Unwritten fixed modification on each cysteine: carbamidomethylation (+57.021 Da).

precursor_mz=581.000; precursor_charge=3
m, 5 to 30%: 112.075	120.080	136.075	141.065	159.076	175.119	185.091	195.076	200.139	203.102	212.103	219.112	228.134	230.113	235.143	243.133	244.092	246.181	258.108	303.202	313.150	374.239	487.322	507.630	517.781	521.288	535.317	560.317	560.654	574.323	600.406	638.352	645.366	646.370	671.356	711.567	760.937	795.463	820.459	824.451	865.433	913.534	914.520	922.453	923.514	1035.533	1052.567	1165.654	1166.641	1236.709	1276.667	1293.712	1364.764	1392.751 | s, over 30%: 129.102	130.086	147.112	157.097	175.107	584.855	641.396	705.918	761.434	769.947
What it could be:
1. TTQEIVRPSELLAGVK (prob. 99%)
Formula: C76H133N21O25
Share of listed intensity explained: 68%
Cleavages seen: 12 of 15
Protein match: Nck-associated protein 1-like (NCKAP1L, P55160)
Taxon: Homo sapiens
Neutral mass: 1739.978 Da
Peak labels:
y1-18: 129.102
y1-17: 130.086
y1: 147.112
internal-GV: 157.097
a2: 175.107
b2-18: 185.091
b2: 203.102
internal-TQ-18: 212.103
internal-AGV: 228.134
internal-TQ: 230.113
internal-EI: 243.133
y2: 246.181
internal-QE: 258.108
y3: 303.202
b3-18: 313.150
y4: 374.239
y5: 487.322
y10^2: 535.317
y11^2: 584.855
y6: 600.406
y12^2: 641.396
y13^2: 705.918
y14-18^2: 760.937
y14-17^2: 761.434
y14^2: 769.947
y9: 913.534

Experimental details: The specimen is from Homo sapiens. Recorded for this sample: clinical group: histologically normal; time: adult; material: B cells; extract: basic reversed-phase peptide fractionation; method: basic reversed-phase fractionation, LTQ Orbitrap Elite; fraction: 15. Precursors were fragmented using HCD.